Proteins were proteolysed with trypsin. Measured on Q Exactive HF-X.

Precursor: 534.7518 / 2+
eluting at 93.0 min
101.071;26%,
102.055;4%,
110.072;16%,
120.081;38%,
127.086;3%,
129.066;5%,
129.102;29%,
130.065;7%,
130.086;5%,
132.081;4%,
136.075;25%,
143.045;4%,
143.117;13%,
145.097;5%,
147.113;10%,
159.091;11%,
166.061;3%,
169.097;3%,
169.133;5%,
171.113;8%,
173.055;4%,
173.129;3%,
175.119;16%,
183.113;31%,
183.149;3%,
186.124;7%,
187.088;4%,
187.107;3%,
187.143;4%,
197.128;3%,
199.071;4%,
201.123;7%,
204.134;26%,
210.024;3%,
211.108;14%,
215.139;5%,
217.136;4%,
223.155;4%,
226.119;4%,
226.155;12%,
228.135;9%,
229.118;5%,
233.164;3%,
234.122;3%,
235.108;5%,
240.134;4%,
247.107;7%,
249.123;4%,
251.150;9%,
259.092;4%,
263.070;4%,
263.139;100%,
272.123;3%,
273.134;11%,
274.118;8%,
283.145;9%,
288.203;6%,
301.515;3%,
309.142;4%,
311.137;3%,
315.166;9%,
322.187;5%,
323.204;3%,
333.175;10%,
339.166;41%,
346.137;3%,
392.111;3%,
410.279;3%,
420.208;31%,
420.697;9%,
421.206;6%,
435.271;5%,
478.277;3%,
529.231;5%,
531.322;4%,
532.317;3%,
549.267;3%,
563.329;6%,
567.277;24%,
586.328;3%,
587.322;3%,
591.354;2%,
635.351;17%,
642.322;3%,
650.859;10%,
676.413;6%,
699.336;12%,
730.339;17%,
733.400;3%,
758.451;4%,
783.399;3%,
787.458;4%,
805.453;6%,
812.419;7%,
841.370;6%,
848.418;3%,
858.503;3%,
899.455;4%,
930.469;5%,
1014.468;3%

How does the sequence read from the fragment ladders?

At charge 2+, a precursor m/z of 534.7518 gives a neutral mass of 1067.489 Da.

y series from the C-terminal end, starting value H2O + H+ (19.018):
y1 147.113: +128.095 = K
y2 204.134: +57.021 = G
y3 333.175: +129.041 = E
y4 420.208: +87.033 = S
y5 567.277: +147.069 = F
y6 730.339: +163.062 = Y
Delta (MH+ - last y): 338.16 = a gap (residues unknown)

Starting from a proton (1.007), the b series reads from the N-terminus:
b? 211.108: +210.101 = a gap (residues unknown)
b? 339.166: +128.058 = Q

Result: (210.101 Da)QYFSEGK, incomplete where a mass is shown.

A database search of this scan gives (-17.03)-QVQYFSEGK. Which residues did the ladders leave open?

The gap of 210.101 is (-17.03)-QV, calculated 210.100.
Calculated mass 1067.492 Da; observed 1067.489 Da.

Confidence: 99%
Explained peaks:
101.071  Imm-Q
102.055  Imm-E
120.081  Imm-F
129.102  y1-18
130.086  y1-17
136.075  Imm-Y
147.113  y1
183.113  a2
186.124  y2-18
187.107  y2-17
204.134  y2
211.108  b2
315.166  y3-18
333.175  y3
339.166  b3
420.208  y4
420.697  y7-18^2
549.267  y5-18
567.277  y5
730.339  y6
841.370  y7-17